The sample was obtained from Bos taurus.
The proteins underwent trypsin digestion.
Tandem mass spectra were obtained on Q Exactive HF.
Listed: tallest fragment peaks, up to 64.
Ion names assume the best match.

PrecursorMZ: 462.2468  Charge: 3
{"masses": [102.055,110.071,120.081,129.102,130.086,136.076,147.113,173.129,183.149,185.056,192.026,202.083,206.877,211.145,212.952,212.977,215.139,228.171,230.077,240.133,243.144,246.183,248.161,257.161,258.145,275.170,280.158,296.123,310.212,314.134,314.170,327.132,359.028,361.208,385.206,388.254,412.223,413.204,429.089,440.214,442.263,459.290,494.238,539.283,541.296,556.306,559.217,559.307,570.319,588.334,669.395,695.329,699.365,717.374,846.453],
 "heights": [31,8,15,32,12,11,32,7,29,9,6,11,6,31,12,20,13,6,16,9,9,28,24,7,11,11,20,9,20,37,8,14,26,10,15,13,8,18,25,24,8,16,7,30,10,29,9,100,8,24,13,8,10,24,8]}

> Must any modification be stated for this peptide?
No reportable modification.

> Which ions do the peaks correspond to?
129.102 -> y1-18, 130.086 -> y1-17, 147.113 -> y1, 202.083 -> a2, 228.171 -> y2-18, 230.077 -> b2, 246.183 -> y2, 280.158 -> y5^2, 296.123 -> int(PTD-18), 310.212 -> int(PIV), 314.134 -> int(PTD), 327.132 -> b3, 361.208 -> y3, 385.206 -> int(SSLP), 413.204 -> int(PTDV), 440.214 -> b4, 539.283 -> b5, 541.296 -> y5-18, 559.307 -> y5, 695.329 -> b7-18, 846.453 -> y8

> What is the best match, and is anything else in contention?
NDPIVSSLPTDVK - confident

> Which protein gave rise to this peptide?
Glutathione-dependent dehydroascorbate reductase (LOC785216, E1BJ08), residues 311 to 323.

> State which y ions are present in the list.
y1, y2, y3, y5 and y8.

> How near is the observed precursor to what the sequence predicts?
A theoretical m/z of 462.2488 puts the error at -4.3 ppm.